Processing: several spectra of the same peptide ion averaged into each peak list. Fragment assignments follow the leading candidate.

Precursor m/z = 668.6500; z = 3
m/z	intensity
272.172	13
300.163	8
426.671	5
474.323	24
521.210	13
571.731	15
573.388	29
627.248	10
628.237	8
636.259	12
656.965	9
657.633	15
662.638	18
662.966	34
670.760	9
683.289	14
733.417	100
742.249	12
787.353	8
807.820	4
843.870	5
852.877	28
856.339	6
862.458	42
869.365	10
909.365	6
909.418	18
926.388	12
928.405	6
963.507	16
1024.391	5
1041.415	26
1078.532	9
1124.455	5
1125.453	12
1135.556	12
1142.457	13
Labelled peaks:
ion	m/z
y6	733.417
y7	862.458
prec-NH3+++	662.966
y5	573.388
y14++	852.877
b8	1041.415
y4	474.323
y15++	909.418
prec-H2O+++	662.638
y8	963.507
b9++	571.731
b5	683.289
b9	1142.457
a2	272.172
b8++	521.210
b7	926.388
b10++	636.259
y10	1135.556
b10-H2O++	627.248
b6	869.365
y9	1078.532
b2	300.163
y13++	787.353
b9-H2O	1124.455
y14-H2O++	843.870
Candidates, best first:
1) WIMHDWGDTEC[Carbamidomethyl]VTILK, very strong, 99%
PTMs: carbamidomethylation on C11 | Monoisotopic mass: 2002.9281 Da

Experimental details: Origin (species): Zea mays. Spectra were acquired by CID fragmentation.